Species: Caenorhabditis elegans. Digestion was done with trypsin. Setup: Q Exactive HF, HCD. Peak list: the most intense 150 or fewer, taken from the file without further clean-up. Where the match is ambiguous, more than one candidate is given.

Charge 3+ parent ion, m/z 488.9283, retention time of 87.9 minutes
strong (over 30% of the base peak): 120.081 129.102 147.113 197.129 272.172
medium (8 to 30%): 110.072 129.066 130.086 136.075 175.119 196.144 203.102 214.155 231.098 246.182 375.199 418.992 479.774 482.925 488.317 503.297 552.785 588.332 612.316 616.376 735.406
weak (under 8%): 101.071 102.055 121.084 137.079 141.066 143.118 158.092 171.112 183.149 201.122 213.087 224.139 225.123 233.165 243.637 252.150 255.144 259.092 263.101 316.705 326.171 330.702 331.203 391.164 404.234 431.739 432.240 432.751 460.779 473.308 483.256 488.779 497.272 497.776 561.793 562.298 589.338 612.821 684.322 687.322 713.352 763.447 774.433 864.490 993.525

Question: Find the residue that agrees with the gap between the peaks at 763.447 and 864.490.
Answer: Gap: 101.043 | Match: threonine (T) | Residue mass: 101.048

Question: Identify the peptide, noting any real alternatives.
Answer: QLTEETFLKAER (confidence 0.99)

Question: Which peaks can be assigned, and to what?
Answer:
mz,ion
101.071,a1
102.055,imm. E
120.081,imm. F
121.084,imm. F iso1
158.092,y1-17
175.119,y1
203.102,internal-TE-28
213.087,internal-TE-18
214.155,a2
224.139,b2-18
225.123,b2-17
231.098,internal-TE
243.637,y4-17^2
252.150,y4^2
259.092,internal-EE
326.171,b3-17
375.199,y3
432.751,y7^2
482.925,precursor-18^3
483.256,precursor-18^3 iso1
497.272,y8^2
497.776,y8^2 iso1
503.297,y4
552.785,y9-18^2
561.793,y9^2
562.298,y9^2 iso1
612.316,y10^2
612.821,y10^2 iso1
616.376,y5
684.322,b6-18
763.447,y6
864.490,y7
993.525,y8

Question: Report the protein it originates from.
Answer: SH3 domain-containing GRB2-like protein B1 (CELE_F35A5.8, Q20005), residues 21 to 32.

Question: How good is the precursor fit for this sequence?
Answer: Calculated m/z: 488.9279; error: +0.7 ppm.